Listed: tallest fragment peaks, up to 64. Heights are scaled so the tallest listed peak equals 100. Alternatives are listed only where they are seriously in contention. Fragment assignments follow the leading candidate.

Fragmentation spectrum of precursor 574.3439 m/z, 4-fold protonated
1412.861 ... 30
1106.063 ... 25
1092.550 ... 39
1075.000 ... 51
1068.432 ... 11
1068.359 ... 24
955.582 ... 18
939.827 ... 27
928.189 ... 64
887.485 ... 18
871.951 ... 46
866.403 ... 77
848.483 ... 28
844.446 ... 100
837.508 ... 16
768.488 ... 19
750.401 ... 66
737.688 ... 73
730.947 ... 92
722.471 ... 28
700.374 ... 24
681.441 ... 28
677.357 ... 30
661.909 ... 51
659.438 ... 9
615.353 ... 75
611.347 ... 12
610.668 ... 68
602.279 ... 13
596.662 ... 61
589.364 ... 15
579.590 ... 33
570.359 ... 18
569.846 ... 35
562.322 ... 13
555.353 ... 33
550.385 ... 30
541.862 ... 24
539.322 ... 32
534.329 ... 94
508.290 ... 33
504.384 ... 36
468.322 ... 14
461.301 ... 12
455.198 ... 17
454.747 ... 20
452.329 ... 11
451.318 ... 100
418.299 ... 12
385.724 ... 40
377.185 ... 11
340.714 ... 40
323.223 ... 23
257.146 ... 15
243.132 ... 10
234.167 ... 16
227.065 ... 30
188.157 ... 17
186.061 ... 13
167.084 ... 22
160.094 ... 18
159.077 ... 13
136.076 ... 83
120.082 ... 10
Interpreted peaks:
136.076  imm. Y
385.724  b4++
418.299  b1
451.318  y1
534.329  b7++
550.385  y2
555.353  b2
569.846  b8++
661.909  b10++
First choice: [TMTpro]-LHNTIALAALVYC[Carbamidomethyl]VK[TMTpro] (99%)
Formula: C93[13C]14H178N22[15N]4O26S
Calculated mass: 2293.3477 Da
Cleavages seen: 8 of 14
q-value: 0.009
Protein: Transmembrane protein 11, mitochondrial (TMEM11, P17152)
Residues: 170-184
Organism: Homo sapiens
Neutral mass: 2293.346 Da

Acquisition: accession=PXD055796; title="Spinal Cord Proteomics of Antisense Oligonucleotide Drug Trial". In terms of species, the sample is from Homo sapiens. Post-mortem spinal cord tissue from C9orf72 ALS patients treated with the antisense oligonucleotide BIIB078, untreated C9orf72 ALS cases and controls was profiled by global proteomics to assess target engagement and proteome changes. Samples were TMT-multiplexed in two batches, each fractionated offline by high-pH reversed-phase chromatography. Conditions of this sample: run type: fraction series; material: spinal cord tissue; extract: high-pH reversed-phase peptide fraction; fraction: 58. The sample was digested using trypsin. Precursors were fragmented using HCD; instrument: Orbitrap Astral.